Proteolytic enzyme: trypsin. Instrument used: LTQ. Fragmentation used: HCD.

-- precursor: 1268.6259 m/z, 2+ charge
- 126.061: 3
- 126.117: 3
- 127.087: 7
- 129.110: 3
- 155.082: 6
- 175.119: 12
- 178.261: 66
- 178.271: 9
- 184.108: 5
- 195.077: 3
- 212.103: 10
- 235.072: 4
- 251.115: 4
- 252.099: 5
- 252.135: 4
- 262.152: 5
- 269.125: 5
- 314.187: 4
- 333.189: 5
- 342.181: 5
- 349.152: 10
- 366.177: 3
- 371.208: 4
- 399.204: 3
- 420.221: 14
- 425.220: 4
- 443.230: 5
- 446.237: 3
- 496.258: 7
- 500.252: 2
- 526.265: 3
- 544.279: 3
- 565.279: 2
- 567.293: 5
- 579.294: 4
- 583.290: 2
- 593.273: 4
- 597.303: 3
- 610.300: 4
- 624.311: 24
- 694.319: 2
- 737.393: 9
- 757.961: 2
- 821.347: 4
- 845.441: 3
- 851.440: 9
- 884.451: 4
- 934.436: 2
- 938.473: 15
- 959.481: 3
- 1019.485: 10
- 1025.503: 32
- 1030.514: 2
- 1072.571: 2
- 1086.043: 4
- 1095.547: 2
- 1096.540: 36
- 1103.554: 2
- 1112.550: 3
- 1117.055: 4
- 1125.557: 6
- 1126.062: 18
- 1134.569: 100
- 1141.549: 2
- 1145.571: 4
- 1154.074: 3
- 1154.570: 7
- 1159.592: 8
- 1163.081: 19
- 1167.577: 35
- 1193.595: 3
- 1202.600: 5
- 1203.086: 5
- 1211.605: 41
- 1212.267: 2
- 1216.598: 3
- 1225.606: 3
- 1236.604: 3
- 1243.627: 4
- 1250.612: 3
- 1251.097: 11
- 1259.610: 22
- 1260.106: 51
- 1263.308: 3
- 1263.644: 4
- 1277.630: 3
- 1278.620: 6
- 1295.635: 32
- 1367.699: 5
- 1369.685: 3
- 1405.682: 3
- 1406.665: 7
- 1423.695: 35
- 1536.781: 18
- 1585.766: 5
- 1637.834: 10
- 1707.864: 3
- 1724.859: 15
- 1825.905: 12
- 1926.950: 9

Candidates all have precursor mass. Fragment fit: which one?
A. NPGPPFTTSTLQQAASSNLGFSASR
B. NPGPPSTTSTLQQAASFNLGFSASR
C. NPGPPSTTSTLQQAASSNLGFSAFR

Select A (NPGPPFTTSTLQQAASSNLGFSASR). Count the b and y ions that match: 28 for A, 15 for B and 8 for C.

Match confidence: firm
Peak labels: y1 (175.119), y2 (262.152), y3 (333.189), y4 (420.221), y5 (567.293), y6 (624.311), y7 (737.393), y8 (851.440), y9 (938.473), y10 (1025.503), y11 (1096.540), y12 (1167.577), y13 (1295.635), y14 (1423.695), y15 (1536.781), y16 (1637.834), y17 (1724.859), y18 (1825.905), y19 (1926.950), y21++ (1086.043), y22++ (1134.569), y23++ (1163.081), y24++ (1211.605), b2 (212.103), b3 (269.125), b4 (366.177), b6 (610.300), b13 (1369.685), y13-H2O (1277.630), y13-NH3 (1278.620), y14-H2O (1405.682), y14-NH3 (1406.665), y22-H2O++ (1125.557), y22-NH3++ (1126.062), y23-H2O++ (1154.074), y23-NH3++ (1154.570), y24-H2O++ (1202.600), y24-NH3++ (1203.086), b2-NH3 (195.077), b3-H2O (251.115), b3-NH3 (252.099), b4-NH3 (349.152), b6-NH3 (593.273), b7-NH3 (694.319), b11-H2O (1095.547), a2 (184.108), prec-NH3++ (1260.106), internal PG-CO (127.087), internal PG (155.082), internal PGP (252.135), internal PPF (342.181), internal GPPF (399.204), internal PPFT (443.230), internal PGPPF (496.258), internal PPFTT (544.279), internal PGPPFT (597.303)